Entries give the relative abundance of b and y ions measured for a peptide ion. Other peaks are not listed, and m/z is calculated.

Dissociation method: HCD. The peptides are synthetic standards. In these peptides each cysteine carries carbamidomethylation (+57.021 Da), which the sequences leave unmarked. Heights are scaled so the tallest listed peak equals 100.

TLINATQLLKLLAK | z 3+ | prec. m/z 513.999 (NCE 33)
147.113(18) = y(1),
215.139(69) = b(2),
218.150(23) = y(2),
328.223(3) = b(3),
331.234(10) = y(3),
442.266(1) = b(4),
444.318(10) = y(4),
463.823(4) = y(8)^2,
514.347(26) = y(9)^2,
549.866(29) = y(10)^2,
572.413(13) = y(5),
606.887(80) = y(11)^2,
663.429(100) = y(12)^2,
685.497(16) = y(6),
719.971(5) = y(13)^2,
798.581(16) = y(7),
926.640(13) = y(8),
1027.687(15) = y(9),
1098.724(10) = y(10),
1212.767(4) = y(11)

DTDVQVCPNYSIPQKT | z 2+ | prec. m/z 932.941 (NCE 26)
248.160(10) = y(2),
332.109(26) = b(3),
431.177(18) = b(4),
473.272(100) = y(4),
559.236(15) = b(5),
586.356(5) = y(5),
658.304(21) = b(6),
673.388(5) = y(6),
717.856(3) = y(12)^2,
818.335(15) = b(7),
1047.547(26) = y(9),
1192.494(5) = b(10),
1207.578(33) = y(10),
1306.646(13) = y(11),
1434.705(8) = y(12)

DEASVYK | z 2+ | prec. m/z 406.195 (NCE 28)
147.113(21) = y(1),
245.077(51) = b(2),
310.176(52) = y(2),
316.114(5) = b(3),
403.146(1) = b(4),
409.245(11) = y(3),
496.277(35) = y(4),
567.314(100) = y(5),
696.356(4) = y(6)

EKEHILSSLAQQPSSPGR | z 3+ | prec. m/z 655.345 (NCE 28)
175.119(5) = y(1),
300.659(18) = y(6)^2,
329.193(8) = y(3),
416.225(4) = y(4),
462.743(2) = b(8)^2,
503.257(5) = y(5),
519.285(5) = b(9)^2,
524.246(3) = b(4),
554.803(6) = b(10)^2,
600.310(100) = y(6),
618.833(12) = b(11)^2,
637.330(6) = b(5),
682.862(13) = b(12)^2,
728.369(18) = y(7),
750.414(5) = b(6),
837.446(3) = b(7),
856.427(9) = y(8),
924.479(5) = b(8),
927.464(4) = y(9),
1037.563(6) = b(9),
1108.600(14) = b(10),
1236.658(6) = b(11),
1364.717(5) = b(12)

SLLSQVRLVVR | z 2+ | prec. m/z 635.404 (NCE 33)
175.119(100) = y(1),
201.123(57) = b(2),
274.187(8) = y(2),
314.207(13) = b(3),
371.258(2) = y(6)^2,
373.256(7) = y(3),
401.239(4) = b(4),
449.279(3) = b(8)^2,
478.804(6) = y(8)^2,
486.340(11) = y(4),
498.814(3) = b(9)^2,
529.298(2) = b(5),
535.346(9) = y(9)^2,
591.888(2) = y(10)^2,
741.509(2) = y(6),
784.468(8) = b(7),
869.568(2) = y(7),
897.552(8) = b(8),
956.600(4) = y(8),
996.620(15) = b(9),
1069.684(2) = y(9),
1095.688(44) = b(10)

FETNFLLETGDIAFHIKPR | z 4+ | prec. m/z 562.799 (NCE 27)
272.172(11) = y(2),
277.118(12) = b(2),
325.708(3) = y(5)^2,
399.243(5) = y(6)^2,
400.267(8) = y(3),
418.903(8) = y(11)^3,
434.761(17) = y(7)^2,
491.303(18) = y(8)^2,
492.209(15) = b(4),
499.612(3) = y(13)^3,
513.351(3) = y(4),
548.817(16) = y(9)^2,
577.327(74) = y(10)^2,
627.851(100) = y(11)^2,
639.277(42) = b(5),
650.410(12) = y(5),
692.373(98) = y(12)^2,
748.915(67) = y(13)^2,
752.361(29) = b(6),
797.478(11) = y(6),
805.457(4) = y(14)^2,
865.445(7) = b(7),
868.515(9) = y(7)